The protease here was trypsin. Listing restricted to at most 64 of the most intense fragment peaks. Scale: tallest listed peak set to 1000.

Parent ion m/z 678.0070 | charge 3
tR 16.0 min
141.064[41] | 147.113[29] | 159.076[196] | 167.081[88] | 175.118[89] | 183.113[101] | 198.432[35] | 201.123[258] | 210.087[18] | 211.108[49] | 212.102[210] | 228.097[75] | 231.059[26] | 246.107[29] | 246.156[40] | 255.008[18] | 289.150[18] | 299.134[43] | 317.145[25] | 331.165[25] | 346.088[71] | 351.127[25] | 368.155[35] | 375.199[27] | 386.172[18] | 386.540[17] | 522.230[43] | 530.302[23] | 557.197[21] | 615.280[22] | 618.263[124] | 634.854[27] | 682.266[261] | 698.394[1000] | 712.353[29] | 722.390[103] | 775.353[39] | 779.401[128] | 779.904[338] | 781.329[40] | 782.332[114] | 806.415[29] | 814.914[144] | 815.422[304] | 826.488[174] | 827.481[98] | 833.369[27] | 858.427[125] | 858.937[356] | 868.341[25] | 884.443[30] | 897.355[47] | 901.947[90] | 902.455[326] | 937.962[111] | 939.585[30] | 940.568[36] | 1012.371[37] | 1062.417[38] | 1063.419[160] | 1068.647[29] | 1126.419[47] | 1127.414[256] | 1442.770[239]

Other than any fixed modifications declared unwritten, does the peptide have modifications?
No modifications to list.

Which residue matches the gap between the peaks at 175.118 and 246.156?
Taking the difference yields 71.038, in agreement with alanine (A), residue mass 71.037.

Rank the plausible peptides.
1. ASASSADSSSNQLKPAAAAAAR (prob. 0.99)

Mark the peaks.
b2-H2O	141.06
b2	159.08
y1	175.12
b3-H2O	212.10
internal SAS-H2O	228.10
internal SAS	246.11
y2	246.16
a4	289.15
b4-H2O	299.13
b4	317.15
y6	530.30
y13++	634.85
y8	698.39
y16++	779.40
y17++	814.91
y9	826.49
y19++	901.95
y15	1442.77

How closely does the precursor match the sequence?
The m/z should be 678.0066 in theory, so the error is +0.5 ppm.

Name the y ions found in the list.
y1, y2, y6, y8, y9, y13, y15, y16, y17 and y19.

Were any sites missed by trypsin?
No.

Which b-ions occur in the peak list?
b2 and b4.